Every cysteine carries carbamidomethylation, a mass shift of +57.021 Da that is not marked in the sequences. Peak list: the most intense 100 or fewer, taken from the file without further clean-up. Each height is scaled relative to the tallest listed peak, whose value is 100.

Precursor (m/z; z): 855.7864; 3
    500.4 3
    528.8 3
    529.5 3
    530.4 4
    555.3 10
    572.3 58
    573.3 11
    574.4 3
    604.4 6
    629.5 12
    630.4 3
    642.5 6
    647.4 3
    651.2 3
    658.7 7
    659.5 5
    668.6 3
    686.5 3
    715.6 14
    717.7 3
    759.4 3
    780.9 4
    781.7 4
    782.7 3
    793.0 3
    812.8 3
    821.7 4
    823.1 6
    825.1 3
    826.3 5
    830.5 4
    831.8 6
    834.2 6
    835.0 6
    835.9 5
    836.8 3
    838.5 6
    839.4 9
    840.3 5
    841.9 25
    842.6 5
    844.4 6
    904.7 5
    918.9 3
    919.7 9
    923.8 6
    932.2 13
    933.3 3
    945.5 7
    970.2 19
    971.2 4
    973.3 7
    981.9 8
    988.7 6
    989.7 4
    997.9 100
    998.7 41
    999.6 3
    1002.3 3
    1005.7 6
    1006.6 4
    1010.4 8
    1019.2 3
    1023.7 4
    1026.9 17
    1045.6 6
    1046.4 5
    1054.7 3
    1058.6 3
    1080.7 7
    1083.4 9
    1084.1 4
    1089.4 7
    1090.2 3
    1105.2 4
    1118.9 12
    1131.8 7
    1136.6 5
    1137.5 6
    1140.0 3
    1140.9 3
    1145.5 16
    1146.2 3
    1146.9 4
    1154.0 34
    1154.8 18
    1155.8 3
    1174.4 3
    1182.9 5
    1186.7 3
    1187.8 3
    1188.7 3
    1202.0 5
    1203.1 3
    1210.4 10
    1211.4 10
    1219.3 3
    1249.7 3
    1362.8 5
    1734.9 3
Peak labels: 555.3 (b5-NH3+) | 572.3 (b5+) | 573.3 (b5+ isotope) | 604.4 (y6+) | 715.6 (b12++) | 932.2 (b16++) | 997.9 (y18++) | 1005.7 (y10+) | 1006.6 (y10+ isotope) | 1136.6 (y11+) | 1154.0 (b21++) | 1210.4 (b22++) | 1249.7 (y12+) | 1362.8 (y13+)
Proposed sequence: (carb)-GRTVDFRNTILIMTSNVGASELK (fairly confident)
Modifications: carbamylation on the N-terminus
Theoretical neutral mass: 2564.3381 Da
Mass error: -0.3 ppm
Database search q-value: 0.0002
Protein match: Negative regulator of genetic competence ClpC/MecB (clpC, P37571)
Position in protein: 644-666

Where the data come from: Species of origin: Bacillus subtilis subsp. subtilis str. 168. Conditions of this sample: strain: 168 trp+; material: cells; extract: Lys-C digest; method: LTQ Orbitrap Elite, CID. Fragmented using CID. Low-resolution MS/MS; allow 0.5 m/z on fragment masses.